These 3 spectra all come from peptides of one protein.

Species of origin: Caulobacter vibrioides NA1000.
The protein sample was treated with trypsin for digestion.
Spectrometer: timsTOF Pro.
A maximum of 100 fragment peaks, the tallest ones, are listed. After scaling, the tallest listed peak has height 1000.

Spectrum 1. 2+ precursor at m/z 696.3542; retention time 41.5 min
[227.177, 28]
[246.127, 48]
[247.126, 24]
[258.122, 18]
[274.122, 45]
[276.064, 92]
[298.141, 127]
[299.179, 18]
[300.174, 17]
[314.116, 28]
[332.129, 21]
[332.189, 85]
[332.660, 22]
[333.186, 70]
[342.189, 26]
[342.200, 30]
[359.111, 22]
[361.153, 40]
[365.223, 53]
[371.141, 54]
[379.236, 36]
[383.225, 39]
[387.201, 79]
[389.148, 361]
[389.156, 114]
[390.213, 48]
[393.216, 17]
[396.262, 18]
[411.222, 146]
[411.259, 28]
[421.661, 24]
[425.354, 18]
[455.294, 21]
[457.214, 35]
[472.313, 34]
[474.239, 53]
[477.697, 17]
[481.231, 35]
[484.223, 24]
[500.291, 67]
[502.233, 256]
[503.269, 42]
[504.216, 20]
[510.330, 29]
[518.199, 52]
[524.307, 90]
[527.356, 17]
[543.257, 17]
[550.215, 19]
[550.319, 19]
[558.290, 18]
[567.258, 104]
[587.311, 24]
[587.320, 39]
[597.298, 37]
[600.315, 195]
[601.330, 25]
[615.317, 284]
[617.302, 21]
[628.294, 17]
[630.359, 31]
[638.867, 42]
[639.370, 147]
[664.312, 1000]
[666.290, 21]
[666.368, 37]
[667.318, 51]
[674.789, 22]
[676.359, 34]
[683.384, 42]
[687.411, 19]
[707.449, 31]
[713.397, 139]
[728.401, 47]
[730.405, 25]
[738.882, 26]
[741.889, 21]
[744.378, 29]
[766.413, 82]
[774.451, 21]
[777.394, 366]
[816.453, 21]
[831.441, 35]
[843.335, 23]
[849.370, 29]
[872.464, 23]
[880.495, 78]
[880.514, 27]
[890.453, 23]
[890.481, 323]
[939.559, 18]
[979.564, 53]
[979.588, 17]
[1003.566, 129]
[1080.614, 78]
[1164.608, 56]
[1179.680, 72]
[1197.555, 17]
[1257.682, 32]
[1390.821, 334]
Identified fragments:
227.18: int. LL
246.13: int. C[+57.0215]L-CO
274.12: int. C[+57.0215]L
276.06: int. DC[+57.0215]
314.12: int. PSM[+15.9949]-H2O
332.13: int. PSM[+15.9949]
332.66: y5^2
361.15: a3
371.14: b3-H2O
389.15: b3
411.26: int. LLPS
474.24: a4
484.22: b4-H2O
500.29: int. C[+57.0215]LLL
502.23: b4
567.26: y4
587.32: a5
600.32: y5-CH4SO
615.32: b5
664.31: y5
713.40: y6-CH4SO
728.40: b6
777.39: y6
872.46: y7-H2O
890.48: y7
1003.57: y8
Call: IDC[+57.0215]LLLPSM[+15.9949]WK (confident)

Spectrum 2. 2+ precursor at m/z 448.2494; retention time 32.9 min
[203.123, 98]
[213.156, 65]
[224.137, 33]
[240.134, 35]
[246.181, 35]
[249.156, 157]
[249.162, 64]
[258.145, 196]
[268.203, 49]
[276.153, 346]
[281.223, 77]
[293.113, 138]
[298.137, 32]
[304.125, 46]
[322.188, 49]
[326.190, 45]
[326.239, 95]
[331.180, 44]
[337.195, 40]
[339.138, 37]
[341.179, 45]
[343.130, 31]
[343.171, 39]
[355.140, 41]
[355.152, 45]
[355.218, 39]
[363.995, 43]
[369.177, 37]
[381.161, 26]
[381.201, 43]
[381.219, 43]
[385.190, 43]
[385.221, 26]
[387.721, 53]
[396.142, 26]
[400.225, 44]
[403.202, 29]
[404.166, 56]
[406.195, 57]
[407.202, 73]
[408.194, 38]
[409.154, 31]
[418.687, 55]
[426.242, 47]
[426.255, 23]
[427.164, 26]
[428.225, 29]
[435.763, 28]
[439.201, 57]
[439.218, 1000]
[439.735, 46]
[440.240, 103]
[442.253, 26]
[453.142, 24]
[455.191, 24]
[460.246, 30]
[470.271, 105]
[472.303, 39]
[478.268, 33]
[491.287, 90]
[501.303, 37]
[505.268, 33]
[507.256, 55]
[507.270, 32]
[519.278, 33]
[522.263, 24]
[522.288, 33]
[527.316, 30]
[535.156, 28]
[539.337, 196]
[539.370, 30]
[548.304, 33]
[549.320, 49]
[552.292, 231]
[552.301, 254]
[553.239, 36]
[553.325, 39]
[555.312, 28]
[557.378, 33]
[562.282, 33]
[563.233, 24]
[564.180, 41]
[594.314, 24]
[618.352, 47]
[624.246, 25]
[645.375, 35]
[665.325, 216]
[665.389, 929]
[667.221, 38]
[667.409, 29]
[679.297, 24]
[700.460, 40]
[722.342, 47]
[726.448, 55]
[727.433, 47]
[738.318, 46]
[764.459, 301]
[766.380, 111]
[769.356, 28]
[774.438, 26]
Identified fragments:
203.12: a2
258.15: y2-H2O
276.15: y2
293.11: int. YE
326.19: b3-H2O
406.20: int. LYE
439.22: y3
439.74: parent-NH3^2
519.28: int. LLYE
552.30: y4
665.39: y5
764.46: y6
Call: MVLLYEK (confident)

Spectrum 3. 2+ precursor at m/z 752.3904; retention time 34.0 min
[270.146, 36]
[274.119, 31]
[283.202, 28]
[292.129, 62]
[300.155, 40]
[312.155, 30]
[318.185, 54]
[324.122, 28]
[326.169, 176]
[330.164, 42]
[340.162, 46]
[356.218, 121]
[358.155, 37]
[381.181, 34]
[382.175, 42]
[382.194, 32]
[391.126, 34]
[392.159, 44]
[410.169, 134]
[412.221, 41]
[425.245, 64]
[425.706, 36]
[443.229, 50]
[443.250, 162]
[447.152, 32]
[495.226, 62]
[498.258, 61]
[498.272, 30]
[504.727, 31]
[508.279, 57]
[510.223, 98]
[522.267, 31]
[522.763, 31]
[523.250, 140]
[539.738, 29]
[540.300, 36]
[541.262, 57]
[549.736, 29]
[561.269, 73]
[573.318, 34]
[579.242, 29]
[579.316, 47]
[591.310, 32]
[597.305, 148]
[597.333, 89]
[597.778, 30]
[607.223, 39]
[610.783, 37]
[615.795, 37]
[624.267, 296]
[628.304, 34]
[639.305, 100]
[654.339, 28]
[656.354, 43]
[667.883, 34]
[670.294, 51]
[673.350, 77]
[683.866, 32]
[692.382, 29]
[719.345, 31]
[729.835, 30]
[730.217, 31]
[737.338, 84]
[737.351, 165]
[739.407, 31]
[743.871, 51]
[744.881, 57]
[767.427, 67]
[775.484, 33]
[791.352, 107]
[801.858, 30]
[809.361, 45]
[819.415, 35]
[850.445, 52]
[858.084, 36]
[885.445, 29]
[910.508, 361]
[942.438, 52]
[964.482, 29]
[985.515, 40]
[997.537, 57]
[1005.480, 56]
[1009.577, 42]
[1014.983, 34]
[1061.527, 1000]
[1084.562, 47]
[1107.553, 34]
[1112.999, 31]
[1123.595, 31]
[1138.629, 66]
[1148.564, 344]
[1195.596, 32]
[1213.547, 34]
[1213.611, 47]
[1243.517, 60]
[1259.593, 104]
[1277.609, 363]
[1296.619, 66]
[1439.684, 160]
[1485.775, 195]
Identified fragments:
312.16: int. IES-H2O
330.16: int. IES
356.22: b3
381.18: y3
391.13: int. NEM[+15.9949]
412.22: int. SPNL
425.25: b4-H2O
443.25: b4
510.22: y4
522.27: y9-H2O^2
522.76: y9-NH3^2
540.30: b5
624.27: y5
639.31: y11^2
654.34: b6
673.35: y6-CH4SO
719.35: y6-H2O
737.35: y6
743.87: parent-NH3^2
767.43: b7
850.45: y7
964.48: y8
997.54: y9-CH4SO
1061.53: y9
1084.56: y10-CH4SO
1123.60: b10
1148.56: y10
1213.61: y11-CH4SO
1259.59: y11-H2O
1277.61: y11
Call: LIESPNLLNEM[+15.9949]SK (confident)

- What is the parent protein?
  GT1-family glycosyltransferase (CCNA_00469, A0A0H3C3T2).

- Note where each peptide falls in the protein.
  MVLLYEK (289-295), IDCLLLPSMWK (296-306), LIESPNLLNEMSK (359-371).

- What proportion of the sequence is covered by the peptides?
  Sequence coverage: 31/407 residues, 8%.